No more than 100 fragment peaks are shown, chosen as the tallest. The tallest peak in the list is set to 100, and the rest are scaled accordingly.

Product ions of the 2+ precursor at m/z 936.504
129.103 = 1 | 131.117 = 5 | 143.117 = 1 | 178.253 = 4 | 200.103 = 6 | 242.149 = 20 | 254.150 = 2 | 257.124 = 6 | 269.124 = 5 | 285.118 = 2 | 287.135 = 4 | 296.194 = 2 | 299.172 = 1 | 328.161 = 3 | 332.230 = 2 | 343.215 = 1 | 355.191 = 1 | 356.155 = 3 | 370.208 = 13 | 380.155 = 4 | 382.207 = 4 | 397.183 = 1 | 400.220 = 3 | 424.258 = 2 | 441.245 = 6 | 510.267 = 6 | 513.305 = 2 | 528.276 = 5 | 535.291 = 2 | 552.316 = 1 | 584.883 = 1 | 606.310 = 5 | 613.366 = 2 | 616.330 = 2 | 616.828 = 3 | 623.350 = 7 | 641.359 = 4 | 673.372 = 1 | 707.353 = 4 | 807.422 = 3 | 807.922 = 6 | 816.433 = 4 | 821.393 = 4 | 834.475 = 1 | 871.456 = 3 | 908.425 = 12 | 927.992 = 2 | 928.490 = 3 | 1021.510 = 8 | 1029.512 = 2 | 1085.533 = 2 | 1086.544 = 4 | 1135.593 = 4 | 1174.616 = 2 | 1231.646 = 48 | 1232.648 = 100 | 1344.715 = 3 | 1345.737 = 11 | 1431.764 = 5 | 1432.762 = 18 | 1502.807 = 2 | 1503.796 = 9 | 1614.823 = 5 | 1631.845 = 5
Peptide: LQQASLPLLSNTNC(+57.02)K(+57.02)K (0.75)
Observed mass: 1870.993 Da
Ions assigned: y2 +K(+57.02)K at 332.230 | y4 +NC(+57.02) at 606.310 | y5 +T at 707.353 | y6 +N at 821.393 | y7 +S at 908.425 | y8 +L at 1021.510 | y10 +PL at 1231.646 | y10 2+ at 616.330 | y11 +L at 1344.715 | y12 +S at 1431.764 | y13 +A at 1502.807 | b2 +LQ at 242.149 | b3 +Q at 370.208 | b4 +A at 441.245 | b5 +S at 528.276 | b6 +L at 641.359 | y1-H2O at 129.103 | y14-NH3 2+ at 807.422 | y15-NH3 2+ at 871.456 | b5-H2O at 510.267 | b6-H2O at 623.350 | b8-NH3 at 834.475 | a6 at 613.366 | precursor-NH3 2+ at 927.992 | internal-QAS-H2O at 269.124 | internal-QAS at 287.135 | internal-QQA at 328.161 | internal-QASL at 400.220 | y14-NH3 2+ isotope at 807.922 | precursor-NH3 2+ isotope at 928.490

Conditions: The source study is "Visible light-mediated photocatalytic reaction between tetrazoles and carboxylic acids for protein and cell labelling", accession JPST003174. The digestion used trypsin. Peptides were fragmented with HCD.